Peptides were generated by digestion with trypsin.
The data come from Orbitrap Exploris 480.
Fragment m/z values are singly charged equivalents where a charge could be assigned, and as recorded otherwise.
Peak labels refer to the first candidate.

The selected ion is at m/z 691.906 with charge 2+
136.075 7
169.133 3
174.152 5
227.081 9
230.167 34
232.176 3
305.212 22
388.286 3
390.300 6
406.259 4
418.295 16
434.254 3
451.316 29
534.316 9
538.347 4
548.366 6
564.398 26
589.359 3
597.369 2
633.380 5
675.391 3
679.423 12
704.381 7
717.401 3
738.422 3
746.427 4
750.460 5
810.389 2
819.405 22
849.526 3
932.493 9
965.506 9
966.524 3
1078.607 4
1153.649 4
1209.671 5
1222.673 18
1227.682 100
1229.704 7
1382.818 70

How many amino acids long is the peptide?
7 residues long.

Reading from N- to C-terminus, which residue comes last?
Lysine (K)

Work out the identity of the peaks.
* 451.316 = y1 +K[TMTpro]
* 564.398 = y2 +I
* 679.423 = y3 +D
* 965.506 = y6 +GND
* 418.295 = b1 +[TMTpro]-I
* 589.359 = b3 +GN
* 704.381 = b4 +D
* 819.405 = b5 +D
* 932.493 = b6 +I
* 390.300 = a1
* 305.212 = whole tag

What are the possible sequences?
[TMTpro]-IGNDDIK[TMTpro] - 90%